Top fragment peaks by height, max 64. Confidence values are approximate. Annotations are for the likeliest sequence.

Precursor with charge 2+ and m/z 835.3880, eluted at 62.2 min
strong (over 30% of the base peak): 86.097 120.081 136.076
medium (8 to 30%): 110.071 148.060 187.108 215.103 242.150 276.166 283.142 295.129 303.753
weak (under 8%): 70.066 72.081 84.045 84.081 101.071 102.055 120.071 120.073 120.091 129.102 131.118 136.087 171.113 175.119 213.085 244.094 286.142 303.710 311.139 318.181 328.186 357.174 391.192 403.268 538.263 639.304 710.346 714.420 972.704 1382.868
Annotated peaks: {"imm. F": 120.081, "imm. L/I": 86.097, "b2": 215.103, "y2": 276.166, "a2": 187.108, "int(IQ)": 242.150, "imm. E-H2O": 84.045, "imm. V": 72.081, "imm. Q": 101.071, "int(IQD)": 357.174, "y6": 710.346, "b3": 328.186, "y3": 391.192, "imm. E": 102.055, "y4": 538.263, "y1": 175.119, "y5": 639.304, "int(QD)": 244.094}
Peptide matches:
1. DVIQDELM[Oxidation]ATFDTR - 99%
Modifications: oxidation on M8; Chemical formula: C70H112N18O27S; Monoisotopic mass: 1668.7665 Da; Mass error: -3.0 ppm; Backbone bonds with an ion: 8 of 13; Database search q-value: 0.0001; Source protein: DNA-directed RNA polymerase subunit beta' (rpoC, A0A3F3H2A3); Residues: 711-724; Protein's organism: Fructobacillus tropaeoli; Residues whose order the peaks leave open: D1-V2, Q4-M8

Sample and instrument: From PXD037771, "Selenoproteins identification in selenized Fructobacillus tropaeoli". Sampled organism(s): Fructobacillus tropaeoli. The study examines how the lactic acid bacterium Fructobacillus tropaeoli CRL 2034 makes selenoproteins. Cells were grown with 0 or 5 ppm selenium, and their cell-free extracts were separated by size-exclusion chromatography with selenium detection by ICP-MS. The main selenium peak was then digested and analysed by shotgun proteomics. Conditions of this sample: strain: CRL 2034; material: cell-free extract; medium: MRSf; time: 24 h growth; extract: size-exclusion chromatography selenium peak fraction, trypsin digest. Enzyme: trypsin. Tandem mass spectra were obtained on Q Exactive HF by means of HCD fragmentation.